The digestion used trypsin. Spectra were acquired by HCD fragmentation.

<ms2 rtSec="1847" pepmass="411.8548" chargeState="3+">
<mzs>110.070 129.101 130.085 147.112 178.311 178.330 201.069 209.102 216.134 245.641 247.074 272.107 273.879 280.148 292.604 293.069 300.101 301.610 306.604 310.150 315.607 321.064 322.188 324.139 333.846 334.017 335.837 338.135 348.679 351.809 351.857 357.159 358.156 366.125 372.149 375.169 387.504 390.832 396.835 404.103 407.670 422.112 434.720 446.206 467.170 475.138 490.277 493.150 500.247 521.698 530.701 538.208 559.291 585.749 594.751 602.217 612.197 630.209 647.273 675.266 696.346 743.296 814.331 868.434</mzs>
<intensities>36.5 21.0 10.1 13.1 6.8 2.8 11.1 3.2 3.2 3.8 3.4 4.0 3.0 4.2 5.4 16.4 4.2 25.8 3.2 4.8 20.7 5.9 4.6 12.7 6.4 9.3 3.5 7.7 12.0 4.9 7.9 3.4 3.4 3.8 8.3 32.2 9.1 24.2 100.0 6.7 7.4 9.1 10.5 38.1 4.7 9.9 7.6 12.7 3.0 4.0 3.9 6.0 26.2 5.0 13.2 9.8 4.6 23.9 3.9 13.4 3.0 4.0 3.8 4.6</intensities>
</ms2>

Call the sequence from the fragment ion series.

The precursor at m/z 411.8548 with charge 3+ has a neutral mass of 1232.543 Da.

y ions: C-terminus first, starting mass water plus a proton (19.018):
y1 147.112: +128.094 = K
y2 375.169: +228.057 = C(+125.05)
y3 446.206: +71.037 = A
y4 559.291: +113.085 = L/I
y5 696.346: +137.055 = H
y7 868.434: +172.088 = a gap (could be A + T, in either order)
Mass difference, last y ion to MH+: 365.12 = a gap (could be C(+125.05) + H, in either order)

Stepping through the b ions from the N-terminus, beginning from a proton (1.007):
b2 366.125: +365.118 = a gap (could be C(+125.05) + H, in either order)
b3 467.170: +101.045 = T
b4 538.208: +71.038 = A
b5 675.266: +137.058 = H

Result: (365.118 Da)TAHLAC[+125.0477]K, incomplete where a mass is shown. Any L could be I.

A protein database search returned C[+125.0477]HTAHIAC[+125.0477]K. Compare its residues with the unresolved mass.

- C[+125.0477]H: calculated 365.116, observed 365.118
Peptide mass: 1232.543 Da (calculated).

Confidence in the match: 99%
Fragment ions:
110.070  immonium H
129.101  y(1)-H2O
130.085  y(1)-NH3
147.112  y(1)
201.069  a(1)
280.148  y(4)++
310.150  internal HTA
322.188  internal AHI
335.837  y(8)+++
338.135  b(5)++
348.679  y(5)++
357.159  y(2)-H2O
366.125  b(2)
375.169  y(2)
434.720  y(7)++
446.206  y(3)
467.170  b(3)
538.208  b(4)
559.291  y(4)
647.273  a(5)
675.266  b(5)
696.346  y(5)
868.434  y(7)